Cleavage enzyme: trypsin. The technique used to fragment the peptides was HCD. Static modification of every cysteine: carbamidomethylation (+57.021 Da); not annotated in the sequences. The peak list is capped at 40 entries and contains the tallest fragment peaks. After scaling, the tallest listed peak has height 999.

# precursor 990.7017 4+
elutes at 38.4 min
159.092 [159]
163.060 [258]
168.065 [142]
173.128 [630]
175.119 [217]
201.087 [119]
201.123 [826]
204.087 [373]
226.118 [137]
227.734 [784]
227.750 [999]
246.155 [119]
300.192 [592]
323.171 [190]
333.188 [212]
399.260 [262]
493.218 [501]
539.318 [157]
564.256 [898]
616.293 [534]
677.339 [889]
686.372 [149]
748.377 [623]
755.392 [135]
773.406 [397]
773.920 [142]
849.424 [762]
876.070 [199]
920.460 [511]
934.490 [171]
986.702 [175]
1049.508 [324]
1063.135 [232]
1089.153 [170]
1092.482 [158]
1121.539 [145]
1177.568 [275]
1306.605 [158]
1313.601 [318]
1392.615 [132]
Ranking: {"TVVVSAESPPQMDESSCPSHQTWLEGAEATALACSAR": 0.90}
Formula: C164H259N47O61S3 | Monoisotopic mass: 3958.7772 Da | Order not fixed by the main ion series: T1-V2, S5-E7, P9-L24, G26-A27
Peak labels: [(159.092, "immonium W"), (173.128, "a2"), (175.119, "y1"), (201.087, "AE internal"), (201.123, "b2"), (226.118, "PQ internal"), (246.155, "y2"), (300.192, "b3"), (323.171, "PPQ internal"), (333.188, "y3"), (399.260, "b4"), (493.218, "y4"), (539.318, "b6-H2O"), (564.256, "y5"), (677.339, "y6"), (686.372, "b7"), (748.377, "y7"), (755.392, "b8-H2O"), (773.406, "b8"), (849.424, "y8"), (920.460, "y9"), (1049.508, "y10"), (1063.135, "y29+++"), (1177.568, "y12"), (1306.605, "y13")]